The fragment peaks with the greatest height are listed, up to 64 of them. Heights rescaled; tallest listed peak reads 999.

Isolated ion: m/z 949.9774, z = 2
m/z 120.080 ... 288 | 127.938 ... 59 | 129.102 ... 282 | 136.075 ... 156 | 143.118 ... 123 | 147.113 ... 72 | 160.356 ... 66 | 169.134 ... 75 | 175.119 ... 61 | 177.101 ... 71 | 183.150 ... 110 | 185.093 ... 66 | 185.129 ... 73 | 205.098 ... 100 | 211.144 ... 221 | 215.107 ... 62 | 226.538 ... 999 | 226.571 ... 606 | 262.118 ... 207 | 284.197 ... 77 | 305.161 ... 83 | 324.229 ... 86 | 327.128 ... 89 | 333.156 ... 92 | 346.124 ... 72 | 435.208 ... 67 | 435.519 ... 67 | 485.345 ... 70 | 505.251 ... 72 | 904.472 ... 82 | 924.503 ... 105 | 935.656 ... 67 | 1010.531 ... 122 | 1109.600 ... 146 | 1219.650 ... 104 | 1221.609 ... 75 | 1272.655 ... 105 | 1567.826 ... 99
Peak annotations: y(1) at 147.113, y(8) at 1010.531, y(9) at 1109.600, y(10) at 1272.655, b(2) at 205.098, b(3) at 262.118, b(4) at 333.156, y(1)-H2O at 129.102, a(2) at 177.101, a(4) at 305.161, immonium F at 120.080, immonium Y at 136.075
Interpretation: GFGAFFYVQDFNFLVK
ID confidence: probable, 90%
Formula: C96H127N19O22
Observed mass: 1897.940 Da

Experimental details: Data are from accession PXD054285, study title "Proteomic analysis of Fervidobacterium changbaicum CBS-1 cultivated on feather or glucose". Species: Fervidobacterium changbaicum. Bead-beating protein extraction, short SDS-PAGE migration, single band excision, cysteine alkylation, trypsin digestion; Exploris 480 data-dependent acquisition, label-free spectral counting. Recorded for this sample: strain: CBS-1; genome: CP026721. The protease used was trypsin. Recorded on Orbitrap Exploris 480.